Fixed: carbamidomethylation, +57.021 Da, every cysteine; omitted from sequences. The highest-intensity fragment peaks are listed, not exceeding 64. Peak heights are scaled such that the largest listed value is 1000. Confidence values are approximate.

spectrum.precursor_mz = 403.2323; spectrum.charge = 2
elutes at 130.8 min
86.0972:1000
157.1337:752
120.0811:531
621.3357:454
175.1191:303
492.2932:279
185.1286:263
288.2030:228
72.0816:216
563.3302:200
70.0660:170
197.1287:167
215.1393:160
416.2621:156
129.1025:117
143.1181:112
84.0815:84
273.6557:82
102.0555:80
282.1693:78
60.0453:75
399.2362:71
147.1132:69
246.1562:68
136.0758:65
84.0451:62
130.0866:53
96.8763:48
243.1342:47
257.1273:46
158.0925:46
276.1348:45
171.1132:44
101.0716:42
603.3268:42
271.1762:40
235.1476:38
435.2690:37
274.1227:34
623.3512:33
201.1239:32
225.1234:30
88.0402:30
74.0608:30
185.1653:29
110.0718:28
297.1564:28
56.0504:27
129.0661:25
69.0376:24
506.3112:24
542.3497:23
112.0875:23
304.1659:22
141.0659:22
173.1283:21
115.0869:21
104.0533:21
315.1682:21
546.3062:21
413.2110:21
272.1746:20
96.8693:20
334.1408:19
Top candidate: ALEGFLR 0.99
Mods: none | Formula: C37H60N10O10 | Calculated monoisotopic mass: 804.4494 Da | Error: +0.8 ppm | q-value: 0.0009 | Residues whose order the peaks leave open: A1-L2
Marked peaks: 175.1191 = y1; 288.2030 = y2; 435.2690 = y3; 492.2932 = y4; 621.3357 = y5; 185.1286 = b2; 158.0925 = y1-17; 271.1762 = y2-17; 603.3268 = y5-18; 157.1337 = a2; 215.1393 = LE-28 internal; 225.1234 = LE-18 internal; 243.1342 = LE internal; 334.1408 = EGF internal; 84.0451 = imm E-18; 86.0972 = imm L/I; 102.0555 = imm E; 112.0875 = imm R-17; 120.0811 = imm F

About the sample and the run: Recorded for this sample: organism: Synechococcus; treatment: cyanophage infection. The peptides come from proteins digested with trypsin. The peptide ions were fragmented by HCD; the mass spectrometer was Q Exactive.